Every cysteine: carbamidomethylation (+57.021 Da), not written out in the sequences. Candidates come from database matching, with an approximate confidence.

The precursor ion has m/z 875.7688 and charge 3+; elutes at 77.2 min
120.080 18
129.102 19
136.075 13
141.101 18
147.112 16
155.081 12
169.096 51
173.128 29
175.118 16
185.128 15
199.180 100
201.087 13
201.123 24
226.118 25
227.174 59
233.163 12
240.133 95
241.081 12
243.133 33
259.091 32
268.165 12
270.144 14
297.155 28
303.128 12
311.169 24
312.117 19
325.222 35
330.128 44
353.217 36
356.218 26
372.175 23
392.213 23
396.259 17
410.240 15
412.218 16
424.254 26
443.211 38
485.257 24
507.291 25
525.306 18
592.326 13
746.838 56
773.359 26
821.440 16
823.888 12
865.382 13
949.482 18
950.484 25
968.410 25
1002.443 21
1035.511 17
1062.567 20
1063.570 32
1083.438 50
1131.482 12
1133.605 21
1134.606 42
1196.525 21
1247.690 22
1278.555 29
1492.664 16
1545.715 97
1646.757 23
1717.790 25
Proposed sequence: IIEEAPAAIATPAVFEHMEQCAVK
Match confidence: secure
Other contenders: none
Modifications: only the fixed ones
Formula: C116H185N29O36S2
Intensity explained: 51%
Cleavages seen: 12 of 23
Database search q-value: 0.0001
Species: Mus musculus
Fragment assignments: 120.080 -> immonium F, 129.102 -> y1-18, 147.112 -> y1, 199.180 -> a2, 227.174 -> b2, 240.133 -> internal-APA, 268.165 -> internal-PAV, 270.144 -> internal-ATP, 311.169 -> internal-APAA, 312.117 -> internal-EEA-18, 330.128 -> internal-EEA, 353.217 -> internal-PAAI, 356.218 -> b3, 372.175 -> internal-IEE, 424.254 -> internal-PAAIA, 443.211 -> internal-IEEA, 485.257 -> b4, 773.359 -> y13^2, 823.888 -> y14^2, 865.382 -> y7, 1002.443 -> y8, 1035.511 -> y19^2, 1062.567 -> b11-18, 1131.482 -> y9, 1278.555 -> y10, 1545.715 -> y13, 1646.757 -> y14, 1717.790 -> y15

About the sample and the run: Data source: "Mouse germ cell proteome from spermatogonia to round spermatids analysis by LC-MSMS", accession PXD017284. Organism of origin: Mus musculus. The proteins underwent trypsin digestion. How were the spectra acquired? On Q Exactive HF, using HCD.